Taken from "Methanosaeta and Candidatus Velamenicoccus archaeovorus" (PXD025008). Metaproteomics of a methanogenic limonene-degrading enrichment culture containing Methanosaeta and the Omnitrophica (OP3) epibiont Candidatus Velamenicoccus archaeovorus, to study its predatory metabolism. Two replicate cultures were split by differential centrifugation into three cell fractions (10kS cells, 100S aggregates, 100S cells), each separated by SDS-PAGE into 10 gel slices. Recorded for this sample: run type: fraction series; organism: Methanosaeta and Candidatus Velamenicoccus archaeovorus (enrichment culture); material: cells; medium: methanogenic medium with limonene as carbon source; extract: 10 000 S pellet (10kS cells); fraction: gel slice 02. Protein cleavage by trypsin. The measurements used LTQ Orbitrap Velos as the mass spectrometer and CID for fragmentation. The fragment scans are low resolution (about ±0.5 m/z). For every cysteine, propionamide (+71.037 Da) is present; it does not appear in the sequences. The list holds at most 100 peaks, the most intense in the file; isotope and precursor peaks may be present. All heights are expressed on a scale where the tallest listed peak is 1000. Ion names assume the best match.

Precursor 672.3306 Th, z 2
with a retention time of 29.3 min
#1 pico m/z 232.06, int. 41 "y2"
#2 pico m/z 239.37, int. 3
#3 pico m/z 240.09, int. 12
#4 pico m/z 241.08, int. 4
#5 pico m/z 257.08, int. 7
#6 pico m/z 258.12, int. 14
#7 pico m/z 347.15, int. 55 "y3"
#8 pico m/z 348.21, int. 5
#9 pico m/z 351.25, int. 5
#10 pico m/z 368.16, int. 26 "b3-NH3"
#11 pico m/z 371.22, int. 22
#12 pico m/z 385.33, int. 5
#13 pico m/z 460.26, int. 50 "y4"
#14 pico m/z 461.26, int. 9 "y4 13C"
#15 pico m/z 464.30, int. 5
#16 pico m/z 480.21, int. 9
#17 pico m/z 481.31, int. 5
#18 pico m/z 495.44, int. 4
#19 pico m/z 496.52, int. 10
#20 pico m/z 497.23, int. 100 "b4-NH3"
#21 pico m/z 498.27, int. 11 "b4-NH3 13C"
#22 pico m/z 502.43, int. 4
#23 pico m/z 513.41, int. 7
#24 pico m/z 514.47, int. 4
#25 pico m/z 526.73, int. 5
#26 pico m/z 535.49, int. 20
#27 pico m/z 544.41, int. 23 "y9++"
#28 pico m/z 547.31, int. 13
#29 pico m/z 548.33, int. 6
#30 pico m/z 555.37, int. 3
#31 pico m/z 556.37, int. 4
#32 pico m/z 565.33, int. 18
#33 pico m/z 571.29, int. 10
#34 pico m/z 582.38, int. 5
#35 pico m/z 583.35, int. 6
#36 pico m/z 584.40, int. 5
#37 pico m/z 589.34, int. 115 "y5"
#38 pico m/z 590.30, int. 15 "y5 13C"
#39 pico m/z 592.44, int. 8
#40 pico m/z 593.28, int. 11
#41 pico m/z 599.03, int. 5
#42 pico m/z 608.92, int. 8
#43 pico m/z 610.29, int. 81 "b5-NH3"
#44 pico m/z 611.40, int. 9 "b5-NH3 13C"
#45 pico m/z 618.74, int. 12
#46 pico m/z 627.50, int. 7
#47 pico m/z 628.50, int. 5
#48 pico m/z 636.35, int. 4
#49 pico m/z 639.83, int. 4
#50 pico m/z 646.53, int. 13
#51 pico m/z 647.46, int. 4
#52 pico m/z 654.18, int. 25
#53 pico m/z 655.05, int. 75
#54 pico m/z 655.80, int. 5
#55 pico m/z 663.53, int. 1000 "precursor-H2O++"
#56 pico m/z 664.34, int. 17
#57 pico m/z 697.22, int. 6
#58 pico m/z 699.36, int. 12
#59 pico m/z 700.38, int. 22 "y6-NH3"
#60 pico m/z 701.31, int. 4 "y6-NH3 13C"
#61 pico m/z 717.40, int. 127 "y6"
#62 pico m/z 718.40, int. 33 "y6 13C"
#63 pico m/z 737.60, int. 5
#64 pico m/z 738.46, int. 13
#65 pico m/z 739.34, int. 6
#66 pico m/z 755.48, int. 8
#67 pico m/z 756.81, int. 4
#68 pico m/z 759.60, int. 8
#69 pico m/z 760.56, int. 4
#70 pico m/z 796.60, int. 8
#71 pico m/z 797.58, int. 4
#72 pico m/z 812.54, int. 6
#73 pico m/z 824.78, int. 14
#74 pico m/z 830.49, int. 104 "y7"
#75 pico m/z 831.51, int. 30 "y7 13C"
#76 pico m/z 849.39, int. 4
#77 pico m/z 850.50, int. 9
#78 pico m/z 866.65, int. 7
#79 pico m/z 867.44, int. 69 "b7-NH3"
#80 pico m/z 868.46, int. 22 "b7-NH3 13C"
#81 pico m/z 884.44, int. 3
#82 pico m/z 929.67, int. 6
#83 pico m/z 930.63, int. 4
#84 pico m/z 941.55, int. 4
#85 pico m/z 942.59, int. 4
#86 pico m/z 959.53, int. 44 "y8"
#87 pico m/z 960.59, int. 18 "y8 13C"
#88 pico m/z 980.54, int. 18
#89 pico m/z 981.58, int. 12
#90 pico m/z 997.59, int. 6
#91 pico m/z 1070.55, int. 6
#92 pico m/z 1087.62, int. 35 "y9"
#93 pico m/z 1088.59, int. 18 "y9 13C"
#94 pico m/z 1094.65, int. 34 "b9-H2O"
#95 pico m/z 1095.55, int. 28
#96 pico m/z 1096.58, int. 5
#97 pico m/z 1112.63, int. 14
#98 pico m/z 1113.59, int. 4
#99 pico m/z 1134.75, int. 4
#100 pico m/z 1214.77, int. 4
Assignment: QQQELQELDGR (0.99)
Mods: none | Precursor mass error: -0.8 ppm | Explained intensity: 76% | Bond coverage: 8 of 10 | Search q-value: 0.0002 | Precursor neutral mass: 1342.647 Da | Stretches of unproven order: G10-R11